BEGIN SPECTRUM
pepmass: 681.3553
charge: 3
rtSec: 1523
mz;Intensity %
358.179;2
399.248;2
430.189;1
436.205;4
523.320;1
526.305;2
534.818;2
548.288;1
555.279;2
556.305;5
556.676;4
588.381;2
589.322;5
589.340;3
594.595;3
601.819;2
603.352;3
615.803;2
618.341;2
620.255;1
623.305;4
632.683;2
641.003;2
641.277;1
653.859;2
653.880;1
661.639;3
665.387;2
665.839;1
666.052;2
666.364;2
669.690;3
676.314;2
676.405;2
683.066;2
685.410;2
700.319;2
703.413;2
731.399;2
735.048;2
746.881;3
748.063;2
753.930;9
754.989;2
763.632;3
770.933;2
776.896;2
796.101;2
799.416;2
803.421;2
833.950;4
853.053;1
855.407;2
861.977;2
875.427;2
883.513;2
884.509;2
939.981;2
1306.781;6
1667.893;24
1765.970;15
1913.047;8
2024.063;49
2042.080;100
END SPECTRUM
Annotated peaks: 399.248 [y7²⁺], 534.818 [y9²⁺ +RD], 603.352 [y10²⁺ +H], 653.859 [y11²⁺ +T], 703.413 [y12²⁺ +V], 753.930 [y13²⁺ +T], 833.950 [y14²⁺ +C[Carbamidomethyl]], 556.305 [y14³⁺], 1765.970 [y15 +V], 589.322 [y15³⁺], 1913.047 [y16 +F], 623.305 [b10²⁺], 526.305 [y9-NH3²⁺], 358.179 [b3-H2O], 875.427 [b15-H2O²⁺], 939.981 [b16-NH3²⁺], 2042.080 [precursor]
Candidate: EFVC[Carbamidomethyl]TVTHRDLPSPQKK (prob. 0.90)
Monoisotopic mass: 2041.0415 Da; Explained intensity: 50%; Bond coverage: 9 of 16; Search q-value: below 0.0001

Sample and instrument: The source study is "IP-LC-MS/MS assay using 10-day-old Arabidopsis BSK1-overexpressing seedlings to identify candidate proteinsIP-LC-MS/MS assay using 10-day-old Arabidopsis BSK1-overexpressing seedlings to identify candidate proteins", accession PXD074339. The sample analysed here came from Arabidopsis thaliana. The study seeks proteins that interact with the kinase BSK1 in Arabidopsis. Peptides were generated by digestion with trypsin. Fragment spectra were generated by CID and measured on timsTOF Pro.